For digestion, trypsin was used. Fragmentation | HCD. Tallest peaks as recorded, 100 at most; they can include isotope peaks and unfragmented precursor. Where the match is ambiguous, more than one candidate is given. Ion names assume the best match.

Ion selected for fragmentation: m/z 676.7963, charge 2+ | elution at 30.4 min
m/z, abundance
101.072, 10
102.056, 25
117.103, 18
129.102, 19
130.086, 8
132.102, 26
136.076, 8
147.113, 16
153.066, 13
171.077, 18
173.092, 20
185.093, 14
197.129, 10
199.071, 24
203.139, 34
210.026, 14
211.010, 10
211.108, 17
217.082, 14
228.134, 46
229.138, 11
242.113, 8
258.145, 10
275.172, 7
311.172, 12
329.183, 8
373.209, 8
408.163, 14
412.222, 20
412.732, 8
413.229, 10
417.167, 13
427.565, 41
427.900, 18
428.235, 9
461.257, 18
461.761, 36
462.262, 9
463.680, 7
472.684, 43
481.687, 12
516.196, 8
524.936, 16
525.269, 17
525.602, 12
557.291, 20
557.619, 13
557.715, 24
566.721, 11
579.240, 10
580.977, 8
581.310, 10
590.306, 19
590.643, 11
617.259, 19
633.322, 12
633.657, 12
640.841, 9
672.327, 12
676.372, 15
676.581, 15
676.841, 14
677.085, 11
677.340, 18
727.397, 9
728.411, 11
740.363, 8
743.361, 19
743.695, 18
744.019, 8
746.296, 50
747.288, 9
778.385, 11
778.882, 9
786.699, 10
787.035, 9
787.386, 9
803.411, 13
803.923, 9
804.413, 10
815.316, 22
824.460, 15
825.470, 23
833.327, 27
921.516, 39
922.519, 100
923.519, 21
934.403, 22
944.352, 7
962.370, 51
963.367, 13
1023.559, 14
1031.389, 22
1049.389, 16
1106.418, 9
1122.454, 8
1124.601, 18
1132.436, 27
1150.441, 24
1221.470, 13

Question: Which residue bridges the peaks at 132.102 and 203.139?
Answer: gap=71.037; residue=alanine (A); residue mass=71.037

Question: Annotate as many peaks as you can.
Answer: 132.10 y1 +L, 203.14 y2 +A, 617.26 b5, 746.30 b6 +E, 833.33 b7 +S, 417.17 b7++, 962.37 b8 +E, 481.69 b8++, 1049.39 b9 +S, 1150.44 b10 +T, 373.21 y4-H2O, 815.32 b7-H2O, 408.16 b7-H2O++, 944.35 b8-H2O, 472.68 b8-H2O++, 1031.39 b9-H2O, 516.20 b9-H2O++, 1132.44 b10-H2O, 566.72 b10-H2O++, 1122.45 a10, 102.06 E immonium, 963.37 b8 13C

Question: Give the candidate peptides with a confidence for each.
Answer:
  RDSEEESESTAL	near certain